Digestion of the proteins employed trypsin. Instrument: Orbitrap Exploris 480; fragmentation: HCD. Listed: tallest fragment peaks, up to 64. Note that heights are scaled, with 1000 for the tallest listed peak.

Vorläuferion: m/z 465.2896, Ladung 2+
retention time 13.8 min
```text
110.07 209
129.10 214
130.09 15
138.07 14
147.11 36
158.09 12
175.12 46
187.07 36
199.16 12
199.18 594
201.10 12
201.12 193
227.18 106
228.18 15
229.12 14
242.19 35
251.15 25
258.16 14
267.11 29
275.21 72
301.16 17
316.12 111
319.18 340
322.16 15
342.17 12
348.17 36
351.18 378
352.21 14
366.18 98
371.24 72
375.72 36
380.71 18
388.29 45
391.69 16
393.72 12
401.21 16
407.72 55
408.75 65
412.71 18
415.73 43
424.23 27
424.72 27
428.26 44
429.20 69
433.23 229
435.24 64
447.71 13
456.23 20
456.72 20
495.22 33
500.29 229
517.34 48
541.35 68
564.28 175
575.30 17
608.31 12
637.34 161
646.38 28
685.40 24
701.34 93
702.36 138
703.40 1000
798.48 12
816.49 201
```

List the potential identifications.
1) LIGEELKK, probability 99%

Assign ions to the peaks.
129.10 -> y1-H2O, 130.09 -> y1-NH3, 147.11 -> y1, 187.07 -> int GE, 199.18 -> a2, 227.18 -> b2, 242.19 -> int LK, 275.21 -> y2, 316.12 -> int GEE, 352.21 -> y6++, 388.29 -> y3, 408.75 -> y7++, 429.20 -> int IGEE, 517.34 -> y4, 646.38 -> y5, 685.40 -> y6-H2O, 703.40 -> y6, 798.48 -> y7-H2O, 816.49 -> y7
Probable second peptide in the scan: DLHELM[Oxidation]R/2 at m/z 465.23, with 175.12 -> y1, 229.12 -> b2, 322.16 -> y2, 366.18 -> b3, 435.24 -> y3, 495.22 -> b4, 564.28 -> y4, 608.31 -> b5, 701.34 -> y5